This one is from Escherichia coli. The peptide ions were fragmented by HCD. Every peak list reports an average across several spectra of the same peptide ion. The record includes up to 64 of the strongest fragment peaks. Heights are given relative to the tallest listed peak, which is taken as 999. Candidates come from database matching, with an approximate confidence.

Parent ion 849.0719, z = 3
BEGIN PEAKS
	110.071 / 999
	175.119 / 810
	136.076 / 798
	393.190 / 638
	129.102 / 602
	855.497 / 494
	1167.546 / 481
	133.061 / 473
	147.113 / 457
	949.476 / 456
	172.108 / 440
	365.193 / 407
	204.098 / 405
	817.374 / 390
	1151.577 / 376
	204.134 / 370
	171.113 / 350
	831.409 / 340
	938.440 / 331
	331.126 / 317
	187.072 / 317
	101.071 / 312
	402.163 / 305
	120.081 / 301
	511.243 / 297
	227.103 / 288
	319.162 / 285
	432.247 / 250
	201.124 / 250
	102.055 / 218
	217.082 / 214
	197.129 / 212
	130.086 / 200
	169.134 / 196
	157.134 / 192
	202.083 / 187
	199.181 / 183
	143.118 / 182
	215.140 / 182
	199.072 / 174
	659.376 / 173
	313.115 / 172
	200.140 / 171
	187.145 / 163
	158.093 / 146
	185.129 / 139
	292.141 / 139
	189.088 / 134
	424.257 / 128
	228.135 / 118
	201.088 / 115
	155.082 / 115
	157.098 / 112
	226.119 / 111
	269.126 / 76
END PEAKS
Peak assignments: 147.113 y1 | 204.134 y2 | 319.162 y3 | 432.247 y4 | 659.376 y6 | 855.497 y8 | 217.082 b2 | 331.126 b3 | 402.163 b4 | 129.102 y1-H2O | 130.086 y1-NH3 | 199.072 b2-H2O | 313.115 b3-H2O | 189.088 a2 | 269.126 GNP internal | 424.257 PVNL internal | 101.071 Imm-Q | 102.055 Imm-E
Suggested sequence: DTNATAQGSVAESN(deam)ATGNPVNLLDGK
Confidence in the match: 50%
Close rivals: DTNATAQGSVAESNATGN(deam)PVNLLDGK (prob. 35%)
Localization is not certain.
From protein: Inner membrane lipoprotein DcrB (dcrB, P0AEE1) | Location: 24-49 | Organism: Escherichia coli